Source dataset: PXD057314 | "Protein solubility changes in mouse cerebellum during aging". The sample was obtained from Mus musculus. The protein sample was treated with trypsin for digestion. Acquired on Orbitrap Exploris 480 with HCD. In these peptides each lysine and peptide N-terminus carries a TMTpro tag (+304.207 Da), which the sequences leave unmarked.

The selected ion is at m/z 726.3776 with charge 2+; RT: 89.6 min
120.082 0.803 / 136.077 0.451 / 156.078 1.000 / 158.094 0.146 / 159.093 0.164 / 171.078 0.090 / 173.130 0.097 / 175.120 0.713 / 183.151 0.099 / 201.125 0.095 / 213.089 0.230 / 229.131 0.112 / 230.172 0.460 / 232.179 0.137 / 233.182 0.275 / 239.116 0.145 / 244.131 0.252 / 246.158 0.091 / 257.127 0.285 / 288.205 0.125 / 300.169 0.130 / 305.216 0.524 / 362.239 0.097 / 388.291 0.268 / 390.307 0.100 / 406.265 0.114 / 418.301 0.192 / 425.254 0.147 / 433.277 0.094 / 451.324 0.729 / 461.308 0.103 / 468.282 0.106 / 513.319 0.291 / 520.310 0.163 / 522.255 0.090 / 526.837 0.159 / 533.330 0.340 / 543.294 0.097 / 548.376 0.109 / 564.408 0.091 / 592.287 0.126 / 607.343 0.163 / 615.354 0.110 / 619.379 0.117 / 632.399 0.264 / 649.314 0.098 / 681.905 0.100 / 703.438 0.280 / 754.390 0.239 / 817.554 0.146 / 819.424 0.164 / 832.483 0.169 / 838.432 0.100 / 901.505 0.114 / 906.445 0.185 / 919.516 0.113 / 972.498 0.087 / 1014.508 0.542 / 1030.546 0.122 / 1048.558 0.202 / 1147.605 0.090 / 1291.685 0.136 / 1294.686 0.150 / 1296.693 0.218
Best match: LDVAESEFTH (prob. 0.99)
Modifications: only the fixed ones | Formula: C58[13C]7H99N13[15N]2O22 | Precursor mass error: +9.8 ppm | Intensity explained: 34% | Cleavages seen: 9 of 9 | Protein: Phosphatidylinositol 4-phosphate 5-kinase type-1 alpha (Pip5k1a, P70182) | Protein's organism: Mus musculus | Residues the ladder does not order: none
Assigned peaks: [(120.082, "imm(F)"), (156.078, "y1"), (239.116, "y2-H2O"), (257.127, "y2"), (305.216, "cleaved tag"), (390.307, "a1"), (418.301, "b1"), (533.330, "b2"), (632.399, "b3"), (703.438, "b4"), (832.483, "b5"), (901.505, "b6-H2O"), (919.516, "b6"), (1030.546, "b7-H2O"), (1048.558, "b7")]